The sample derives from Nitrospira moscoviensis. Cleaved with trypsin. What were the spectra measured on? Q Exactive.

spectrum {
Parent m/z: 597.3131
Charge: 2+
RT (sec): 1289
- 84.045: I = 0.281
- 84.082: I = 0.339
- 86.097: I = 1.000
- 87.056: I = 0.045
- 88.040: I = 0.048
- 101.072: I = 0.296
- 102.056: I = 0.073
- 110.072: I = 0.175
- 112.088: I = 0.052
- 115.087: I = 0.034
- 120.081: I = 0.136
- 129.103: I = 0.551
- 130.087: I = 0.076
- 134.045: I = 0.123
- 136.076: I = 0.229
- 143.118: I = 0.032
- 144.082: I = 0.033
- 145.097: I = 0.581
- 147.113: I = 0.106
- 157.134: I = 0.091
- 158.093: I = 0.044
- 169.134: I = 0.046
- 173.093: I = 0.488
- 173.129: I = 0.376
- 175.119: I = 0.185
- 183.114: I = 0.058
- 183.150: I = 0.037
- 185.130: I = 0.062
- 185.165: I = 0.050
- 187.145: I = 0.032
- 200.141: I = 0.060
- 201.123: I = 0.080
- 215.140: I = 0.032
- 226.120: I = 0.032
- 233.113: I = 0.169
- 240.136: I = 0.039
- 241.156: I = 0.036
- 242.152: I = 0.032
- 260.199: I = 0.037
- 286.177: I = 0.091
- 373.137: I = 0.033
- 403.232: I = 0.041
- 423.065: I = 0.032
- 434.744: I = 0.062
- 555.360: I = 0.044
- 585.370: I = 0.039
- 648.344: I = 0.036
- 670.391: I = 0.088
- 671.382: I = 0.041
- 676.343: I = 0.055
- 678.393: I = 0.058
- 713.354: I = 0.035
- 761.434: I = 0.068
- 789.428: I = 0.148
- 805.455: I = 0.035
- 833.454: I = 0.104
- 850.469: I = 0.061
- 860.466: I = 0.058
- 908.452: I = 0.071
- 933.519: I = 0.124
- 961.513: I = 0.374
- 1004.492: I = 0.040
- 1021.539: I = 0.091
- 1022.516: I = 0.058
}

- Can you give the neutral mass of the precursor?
  Evaluating 2 × (m/z − 1.00728) gives 1192.612 Da.

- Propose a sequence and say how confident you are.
  TALLRDYQVD
Reliability: secure

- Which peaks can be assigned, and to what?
  86.097 imm. L/I; 145.097 a2; 173.093 b2; 961.513 b8; 101.072 imm. Q; 84.045 imm. Q-NH3; 136.076 imm. Y; 233.113 y2; 933.519 a8; 134.045 y1; 833.454 b7; 286.177 b3; 1021.539 y8; 157.134 int. AL-CO; 670.391 b6; 908.452 y7; 185.130 int. AL; 112.088 imm. R-NH3; 88.040 imm. D; 555.360 b5; 805.455 a7

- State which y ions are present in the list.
  y1, y2, y7 and y8.

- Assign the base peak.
  What appears at m/z 86.097 is imm. L/I, namely the immonium ion of leucine or isoleucine.